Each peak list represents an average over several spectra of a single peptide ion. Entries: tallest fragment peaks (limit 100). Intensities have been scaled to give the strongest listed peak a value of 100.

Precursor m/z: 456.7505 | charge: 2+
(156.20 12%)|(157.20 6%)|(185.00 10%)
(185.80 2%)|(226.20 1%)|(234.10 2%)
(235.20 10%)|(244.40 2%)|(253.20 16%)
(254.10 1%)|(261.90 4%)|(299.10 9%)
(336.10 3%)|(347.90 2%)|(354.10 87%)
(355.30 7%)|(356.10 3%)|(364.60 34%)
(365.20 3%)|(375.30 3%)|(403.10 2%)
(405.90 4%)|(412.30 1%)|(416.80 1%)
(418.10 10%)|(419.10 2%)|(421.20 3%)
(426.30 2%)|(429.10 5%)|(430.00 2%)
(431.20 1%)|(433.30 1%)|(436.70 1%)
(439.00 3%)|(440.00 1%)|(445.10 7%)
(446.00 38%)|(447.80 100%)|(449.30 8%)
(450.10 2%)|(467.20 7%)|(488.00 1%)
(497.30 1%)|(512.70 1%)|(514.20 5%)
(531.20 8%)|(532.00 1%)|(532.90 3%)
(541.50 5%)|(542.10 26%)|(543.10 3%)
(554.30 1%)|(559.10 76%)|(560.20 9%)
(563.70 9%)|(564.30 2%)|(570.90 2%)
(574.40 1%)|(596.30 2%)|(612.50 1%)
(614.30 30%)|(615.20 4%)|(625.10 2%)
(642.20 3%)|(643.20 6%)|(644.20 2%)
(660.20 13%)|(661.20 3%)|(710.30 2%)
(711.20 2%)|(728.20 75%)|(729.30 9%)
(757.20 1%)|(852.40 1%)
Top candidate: ALNFLTPH
Confidence: very high, 99%
Molecular formula: C43H65N11O11 | Cleavages seen: 7 of 7
Fragment matches: {"156.20": "y1", "253.20": "y2", "354.10": "y3", "467.20": "y4", "234.10": "y4^2+", "614.30": "y5", "728.20": "y6", "364.60": "y6^2+", "421.20": "y7^2+", "185.00": "b2", "299.10": "b3", "446.00": "b4", "559.10": "b5", "660.20": "b6", "235.20": "y2-H2O", "336.10": "y3-H2O", "449.30": "y4-H2O", "710.30": "y6-H2O", "711.20": "y6-NH3", "429.10": "b4-NH3", "542.10": "b5-NH3", "642.20": "b6-H2O", "643.20": "b6-NH3", "418.10": "a4", "447.80": "parent-H2O^2+", "355.30": "y3 isotope", "450.10": "y4-H2O isotope", "543.10": "b5-NH3 isotope", "560.20": "b5 isotope", "615.20": "y5 isotope", "644.20": "b6-NH3 isotope", "661.20": "b6 isotope", "729.30": "y6 isotope"}

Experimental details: Taxonomy: Escherichia coli. Fragmented using CID. Expect fragment mass errors of up to 0.5 m/z.